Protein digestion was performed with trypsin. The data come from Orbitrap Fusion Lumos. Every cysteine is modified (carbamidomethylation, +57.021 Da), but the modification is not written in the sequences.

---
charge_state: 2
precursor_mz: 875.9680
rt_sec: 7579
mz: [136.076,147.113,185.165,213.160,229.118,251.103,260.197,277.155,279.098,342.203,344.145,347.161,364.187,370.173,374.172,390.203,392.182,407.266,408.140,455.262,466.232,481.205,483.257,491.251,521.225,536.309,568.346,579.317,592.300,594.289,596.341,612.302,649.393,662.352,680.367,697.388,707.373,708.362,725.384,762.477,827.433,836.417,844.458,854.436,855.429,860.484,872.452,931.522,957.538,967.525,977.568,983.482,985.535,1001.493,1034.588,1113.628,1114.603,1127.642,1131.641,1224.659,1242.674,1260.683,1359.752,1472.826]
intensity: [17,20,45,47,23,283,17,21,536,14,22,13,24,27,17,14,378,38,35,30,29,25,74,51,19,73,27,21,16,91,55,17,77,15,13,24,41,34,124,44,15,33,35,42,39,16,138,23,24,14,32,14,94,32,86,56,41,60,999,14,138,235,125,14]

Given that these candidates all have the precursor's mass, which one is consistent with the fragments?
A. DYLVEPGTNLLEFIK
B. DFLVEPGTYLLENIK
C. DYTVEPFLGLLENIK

Pick A, DYLVEPGTNLLEFIK. b and y ions with a match: 15 for A, 2 for B and 4 for C.

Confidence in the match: 99%
Fragment ions: 136.076 = immonium Y, 147.113 = y1, 185.165 = int. LV-CO, 213.160 = int. LV, 229.118 = int. VE, 251.103 = a2, 260.197 = y2, 277.155 = int. YL, 279.098 = b2, 342.203 = int. LVE, 364.187 = a3, 370.173 = int. PGTN, 374.172 = b3-H2O, 390.203 = int. LEF, 392.182 = b3, 407.266 = y3, 483.257 = int. PGTNL, 491.251 = b4, 536.309 = y4, 596.341 = int. PGTNLL, 649.393 = y5, 762.477 = y6, 977.568 = y8, 1034.588 = y9, 1113.628 = y10-H2O, 1131.641 = y10, 1242.674 = y11-H2O, 1260.683 = y11, 1359.752 = y12, 1472.826 = y13